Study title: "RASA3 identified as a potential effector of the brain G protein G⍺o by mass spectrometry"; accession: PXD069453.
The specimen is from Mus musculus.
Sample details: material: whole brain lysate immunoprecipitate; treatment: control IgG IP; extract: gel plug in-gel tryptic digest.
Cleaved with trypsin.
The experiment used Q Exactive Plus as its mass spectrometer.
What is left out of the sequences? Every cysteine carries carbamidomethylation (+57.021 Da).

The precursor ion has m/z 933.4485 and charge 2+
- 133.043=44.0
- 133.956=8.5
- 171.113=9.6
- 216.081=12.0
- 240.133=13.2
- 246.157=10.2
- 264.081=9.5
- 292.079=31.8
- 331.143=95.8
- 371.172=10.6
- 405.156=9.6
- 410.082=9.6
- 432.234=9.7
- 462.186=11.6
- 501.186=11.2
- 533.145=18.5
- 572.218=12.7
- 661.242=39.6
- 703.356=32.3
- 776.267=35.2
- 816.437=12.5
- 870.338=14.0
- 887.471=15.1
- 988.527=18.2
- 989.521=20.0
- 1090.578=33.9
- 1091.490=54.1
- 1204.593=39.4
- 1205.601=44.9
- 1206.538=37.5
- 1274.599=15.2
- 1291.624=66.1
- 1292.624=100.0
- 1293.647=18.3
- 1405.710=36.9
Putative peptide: AVCMLSN[Deamidated]TTAIAEAWAR
Confidence: toss-up
Neutral mass: 1864.882 Da
Peaks accounted for:
Imm-C(cam)	133.043
b2	171.113
y2	246.157
b3	331.143
y3	432.234
b4	462.186
y6	703.356
y7	816.437
y8	887.471
y9	988.527
y11	1204.593
y11 isotope	1205.601
y12-NH3	1274.599
y12	1291.624
y12 isotope	1292.624